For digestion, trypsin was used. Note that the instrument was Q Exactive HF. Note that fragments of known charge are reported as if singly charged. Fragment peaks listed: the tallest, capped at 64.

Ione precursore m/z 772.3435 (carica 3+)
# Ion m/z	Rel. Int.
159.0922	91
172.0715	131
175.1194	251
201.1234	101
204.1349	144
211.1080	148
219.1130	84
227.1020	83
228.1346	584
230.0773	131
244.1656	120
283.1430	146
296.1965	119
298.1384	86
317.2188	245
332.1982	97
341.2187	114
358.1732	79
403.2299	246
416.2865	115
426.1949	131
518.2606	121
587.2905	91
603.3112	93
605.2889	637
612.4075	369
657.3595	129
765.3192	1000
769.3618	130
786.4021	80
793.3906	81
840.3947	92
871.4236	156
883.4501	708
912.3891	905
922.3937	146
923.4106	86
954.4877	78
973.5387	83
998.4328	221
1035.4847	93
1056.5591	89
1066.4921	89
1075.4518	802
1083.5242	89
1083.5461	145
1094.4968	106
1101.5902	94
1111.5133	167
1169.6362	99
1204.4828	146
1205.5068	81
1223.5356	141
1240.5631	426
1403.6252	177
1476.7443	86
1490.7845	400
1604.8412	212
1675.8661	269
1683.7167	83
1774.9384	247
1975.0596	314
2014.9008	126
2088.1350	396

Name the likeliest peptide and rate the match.
1) GNEFALHDNLEYFC[Carbamidomethyl]SDLDR, fairly confident

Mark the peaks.
b2 = 172.0715, y1 = 175.1194, int(FA) = 219.1130, int(NL) = 228.1346, int(DN) = 230.0773, int(FAL) = 332.1982, y3 = 403.2299, y4 = 518.2606, y5 = 605.2889, y6 = 765.3192, b7 = 769.3618, y7 = 912.3891, b9 = 998.4328, y8 = 1075.4518, a10 = 1083.5242, b10-NH3 = 1094.4968, b10 = 1111.5133, y9 = 1204.4828, b11-NH3 = 1223.5356, b11 = 1240.5631, b12 = 1403.6252, y13 = 1683.7167, y16 = 2014.9008

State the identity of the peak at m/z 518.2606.
Ion y4 is the peak at m/z 518.2606: the last 4 residues (DLDR), charge 1+.

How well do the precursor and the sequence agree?
The error is +5.4 ppm relative to the theoretical m/z of 772.3393.

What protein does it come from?
Guanine nucleotide-binding protein alpha-2 subunit (gsa2, B3KYI9), residues 144 to 162.